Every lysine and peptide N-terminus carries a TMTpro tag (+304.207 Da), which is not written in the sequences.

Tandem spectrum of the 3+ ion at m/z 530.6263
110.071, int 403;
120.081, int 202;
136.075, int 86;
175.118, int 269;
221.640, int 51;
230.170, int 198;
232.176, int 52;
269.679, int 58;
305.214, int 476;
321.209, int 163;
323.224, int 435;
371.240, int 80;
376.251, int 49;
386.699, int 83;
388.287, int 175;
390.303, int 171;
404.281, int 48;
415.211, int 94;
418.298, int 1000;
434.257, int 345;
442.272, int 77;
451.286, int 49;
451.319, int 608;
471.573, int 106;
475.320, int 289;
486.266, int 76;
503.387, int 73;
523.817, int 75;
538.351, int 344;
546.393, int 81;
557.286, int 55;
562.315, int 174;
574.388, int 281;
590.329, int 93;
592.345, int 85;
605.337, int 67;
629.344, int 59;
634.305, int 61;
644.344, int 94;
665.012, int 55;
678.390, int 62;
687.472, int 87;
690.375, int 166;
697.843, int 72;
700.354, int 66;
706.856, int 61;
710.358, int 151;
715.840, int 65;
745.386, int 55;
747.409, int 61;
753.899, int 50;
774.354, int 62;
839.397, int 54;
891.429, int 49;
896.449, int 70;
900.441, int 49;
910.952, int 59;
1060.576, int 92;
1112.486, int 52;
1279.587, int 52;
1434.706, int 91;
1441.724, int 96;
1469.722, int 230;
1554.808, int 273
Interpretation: LGVLESHDM(+15.99)LR (0.99)
Molecular formula: C62[13C]7H117N17[15N]2O21S
Calculated mass: 1588.8568 Da
Mass error: +0.2 ppm
Matched intensity: 37%
Bond coverage: 6 of 10
Order taken from the database: S6-L10
Peak annotations: 110.071 = imm H, 175.118 = y1, 305.214 = cleaved tag, 371.240 = y3-CH4SO, 390.303 = a1, 418.298 = b1, 475.320 = b2, 486.266 = y4-CH4SO, 546.393 = a3, 574.388 = b3, 687.472 = b4, 710.358 = y6-CH4SO, 774.354 = y6, 839.397 = y7-CH4SO

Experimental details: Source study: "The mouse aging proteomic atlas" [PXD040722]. Organism: Mus musculus. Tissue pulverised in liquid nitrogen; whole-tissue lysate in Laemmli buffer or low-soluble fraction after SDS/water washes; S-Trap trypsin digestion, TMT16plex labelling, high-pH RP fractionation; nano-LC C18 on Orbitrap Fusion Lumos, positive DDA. Experimental condition: strain: C57BL/6J; genotype: wild type; mixed in run: ages 6, 15, 24 and 30 months. Digestion of the proteins employed trypsin. For these measurements the instrument was Orbitrap Fusion Lumos.